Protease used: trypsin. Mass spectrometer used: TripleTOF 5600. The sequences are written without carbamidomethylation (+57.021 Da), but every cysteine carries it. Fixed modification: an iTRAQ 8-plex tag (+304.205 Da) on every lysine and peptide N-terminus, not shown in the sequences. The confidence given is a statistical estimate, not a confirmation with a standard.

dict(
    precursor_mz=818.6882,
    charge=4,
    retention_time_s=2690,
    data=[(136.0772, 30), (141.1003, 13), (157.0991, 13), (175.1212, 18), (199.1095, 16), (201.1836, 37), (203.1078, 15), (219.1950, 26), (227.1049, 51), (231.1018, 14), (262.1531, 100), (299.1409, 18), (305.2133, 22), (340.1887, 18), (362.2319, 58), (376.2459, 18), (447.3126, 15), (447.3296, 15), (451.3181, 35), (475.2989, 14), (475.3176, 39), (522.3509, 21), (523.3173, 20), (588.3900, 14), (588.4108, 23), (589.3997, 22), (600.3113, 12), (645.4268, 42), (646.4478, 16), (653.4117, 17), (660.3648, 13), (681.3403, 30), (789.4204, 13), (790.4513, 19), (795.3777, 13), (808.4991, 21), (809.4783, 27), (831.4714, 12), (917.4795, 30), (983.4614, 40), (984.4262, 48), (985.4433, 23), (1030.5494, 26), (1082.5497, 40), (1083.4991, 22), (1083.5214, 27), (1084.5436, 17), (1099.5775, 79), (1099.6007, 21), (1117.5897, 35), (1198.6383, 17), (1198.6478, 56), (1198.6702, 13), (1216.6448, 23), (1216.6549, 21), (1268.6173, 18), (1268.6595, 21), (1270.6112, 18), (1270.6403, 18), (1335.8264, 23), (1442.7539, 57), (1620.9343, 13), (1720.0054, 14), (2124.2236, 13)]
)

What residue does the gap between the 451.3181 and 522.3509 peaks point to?
gap=71.0328; residue=alanine (A); residue mass=71.0371

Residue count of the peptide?
The peptide is 24 residues long.

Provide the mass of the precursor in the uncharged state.
Neutral mass: 3270.724 Da; formula: (m/z − 1.00728) × 4.

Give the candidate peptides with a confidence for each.
AFHEQLSVPEITSAVFEPSNMMAK - high

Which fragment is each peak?
451.3181: y1
522.3509: y2
1082.5497: y7
376.2459: b1
523.3173: b2
660.3648: b3
789.4204: b4
917.4795: b5
1030.5494: b6
1117.5897: b7
1216.6549: b8
1442.7539: b10
1099.5775: b7-H2O
1198.6478: b8-H2O
600.3113: b8-NH3 2+
305.2133: cleaved tag

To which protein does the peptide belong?
Tubulin alpha chain (Ahy_A06g029215, A0A445CSS4), residues 281 to 304; the same sequence is also encoded elsewhere (other genes: 1).

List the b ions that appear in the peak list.
b1, b2, b3, b4, b5, b6, b7, b8 and b10.

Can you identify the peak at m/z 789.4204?
The peak at m/z 789.4204 belongs to b4, i.e. the first 4 residues (AFHE), charge 1+.

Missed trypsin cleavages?
No, none.